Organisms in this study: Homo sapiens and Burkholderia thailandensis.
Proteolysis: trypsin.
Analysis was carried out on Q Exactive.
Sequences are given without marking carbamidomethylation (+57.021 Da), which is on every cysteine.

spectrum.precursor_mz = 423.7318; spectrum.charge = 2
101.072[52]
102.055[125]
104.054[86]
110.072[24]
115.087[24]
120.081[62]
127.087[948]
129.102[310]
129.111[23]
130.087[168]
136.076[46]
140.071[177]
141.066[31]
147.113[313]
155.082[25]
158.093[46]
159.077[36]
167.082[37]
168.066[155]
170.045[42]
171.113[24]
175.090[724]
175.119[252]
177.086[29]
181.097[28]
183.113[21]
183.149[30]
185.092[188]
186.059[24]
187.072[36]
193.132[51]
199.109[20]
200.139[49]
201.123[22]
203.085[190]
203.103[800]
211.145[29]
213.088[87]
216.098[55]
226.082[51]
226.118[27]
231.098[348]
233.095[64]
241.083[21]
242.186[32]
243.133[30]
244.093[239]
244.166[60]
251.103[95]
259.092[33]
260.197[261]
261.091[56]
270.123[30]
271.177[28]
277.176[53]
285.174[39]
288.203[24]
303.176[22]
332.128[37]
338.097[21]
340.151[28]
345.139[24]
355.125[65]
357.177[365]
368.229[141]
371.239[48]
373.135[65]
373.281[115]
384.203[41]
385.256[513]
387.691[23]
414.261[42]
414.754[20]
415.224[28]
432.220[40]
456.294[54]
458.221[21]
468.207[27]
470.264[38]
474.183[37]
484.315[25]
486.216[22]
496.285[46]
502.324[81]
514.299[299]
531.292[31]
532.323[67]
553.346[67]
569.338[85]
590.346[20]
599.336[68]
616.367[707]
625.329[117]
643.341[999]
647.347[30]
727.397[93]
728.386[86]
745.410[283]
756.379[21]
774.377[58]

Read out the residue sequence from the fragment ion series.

Neutral precursor mass: 845.449 Da, from m/z 423.7318 at charge 2+.

y series, C-terminal end first, starting from the mass of water plus a proton (19.018):
y1 147.113: +128.095 = K
y2 260.197: +113.084 = L/I
y3 373.281: +113.084 = L/I
y4 502.324: +129.043 = E
y5 616.367: +114.043 = N
y6 745.410: +129.043 = E
What is left from the last y ion to MH+: 101.05 = T

From a start of one proton (1.007), the b ions read from the N-terminal end:
b2 231.098: +230.091 = maybe E + T, or M + V; order not shown
b3 345.139: +114.041 = N
b4 474.183: +129.044 = E
What is left from the last b ion to MH+ less water: 354.26 = a gap, not read here

Record: peptide TENELLK, matched; mass 845.449 Da, calculated. Telling L from I takes more than these masses.

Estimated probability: 99%
Peaks accounted for: 102.055 = imm. E, 129.102 = y1-H2O, 130.087 = y1-NH3, 147.113 = y1, 203.103 = a2, 213.088 = b2-H2O, 231.098 = b2, 242.186 = y2-H2O, 260.197 = y2, 345.139 = b3, 355.125 = internal ENE-H2O, 357.177 = internal NEL, 373.135 = internal ENE, 373.281 = y3, 470.264 = internal NELL, 474.183 = b4, 484.315 = y4-H2O, 486.216 = internal ENEL, 502.324 = y4, 599.336 = y5-NH3, 616.367 = y5, 727.397 = y6-H2O, 728.386 = y6-NH3, 745.410 = y6